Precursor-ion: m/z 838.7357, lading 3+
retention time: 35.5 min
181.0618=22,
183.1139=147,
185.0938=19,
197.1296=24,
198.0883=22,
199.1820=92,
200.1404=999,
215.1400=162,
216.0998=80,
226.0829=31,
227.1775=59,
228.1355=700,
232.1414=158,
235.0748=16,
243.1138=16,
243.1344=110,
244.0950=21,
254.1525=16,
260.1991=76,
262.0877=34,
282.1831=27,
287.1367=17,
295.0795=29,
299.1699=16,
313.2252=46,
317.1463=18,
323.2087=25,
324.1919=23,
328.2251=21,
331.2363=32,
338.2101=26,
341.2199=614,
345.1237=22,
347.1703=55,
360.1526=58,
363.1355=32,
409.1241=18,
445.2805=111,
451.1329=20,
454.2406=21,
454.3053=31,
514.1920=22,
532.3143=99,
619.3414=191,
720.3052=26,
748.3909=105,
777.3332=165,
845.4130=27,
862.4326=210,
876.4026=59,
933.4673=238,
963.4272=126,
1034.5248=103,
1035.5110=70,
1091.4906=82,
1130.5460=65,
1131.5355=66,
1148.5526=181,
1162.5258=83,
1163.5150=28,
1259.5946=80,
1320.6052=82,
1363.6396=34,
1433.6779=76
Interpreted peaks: 197.1296 -> IT-H2O internal | 198.0883 -> TN-H2O internal | 199.1820 -> IL-CO internal | 200.1404 -> a_2 | 215.1400 -> IT internal | 216.0998 -> TN internal | 226.0829 -> NE-H2O internal | 227.1775 -> IL internal | 228.1355 -> b_2 | 235.0748 -> M[Oxidation]S internal | 244.0950 -> NE internal | 260.1991 -> y_2 | 262.0877 -> NM[Oxidation] internal | 287.1367 -> NTA internal | 295.0795 -> M[Oxidation]M[Oxidation] internal | 313.2252 -> a_3 | 317.1463 -> TTN internal | 323.2087 -> b_3-H2O | 324.1919 -> b_3-NH3 | 328.2251 -> LIT internal | 331.2363 -> y_3 | 341.2199 -> b_3 | 345.1237 -> TNM[Oxidation]-H2O internal | 360.1526 -> SSNA internal | 363.1355 -> TNM[Oxidation] internal | 409.1241 -> NM[Oxidation]M[Oxidation] internal | 445.2805 -> y_4 | 454.3053 -> b_4 | 532.3143 -> y_5 | 619.3414 -> y_6 | 748.3909 -> y_7 | 845.4130 -> y_8-NH3 | 862.4326 -> y_8 | 933.4673 -> y_9 | 1034.5248 -> y_10 | 1130.5460 -> y_11-H2O | 1131.5355 -> y_11-NH3 | 1148.5526 -> y_11 | 1259.5946 -> y_12-NH3 | 1363.6396 -> y_13 | 1433.6779 -> y_14-NH3
Match: NILITTNM[Oxidation]M[Oxidation]SSQNTANESSNALK (near certain, 99%)
Mods: oxidation on M8 and oxidation on M9
Calculated mass: 2513.1738 Da
Precursor error: +4.6 ppm
Matched intensity: 78%
Cleavages seen: 14 of 22
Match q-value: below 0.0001
Protein: Transcription initiation factor TFIID subunit 9 (TAF9, Q16594)
Precursor neutral mass: 2513.185 Da
Order not shown by the fragments: N1-I2, T5-S10, S11-Q12, L22-K23

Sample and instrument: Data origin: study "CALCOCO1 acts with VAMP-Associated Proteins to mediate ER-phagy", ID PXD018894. The sample originates from Homo sapiens. Experimental condition: strain: Flp-In T-REx HEK293; material: cell lysate; genotype: stable expression of EGFP-CALCOCO1; treatment: bait: EGFP-CALCOCO1; extract: GFP immunoprecipitate. The proteins had been digested by trypsin. Acquired on Q Exactive with HCD.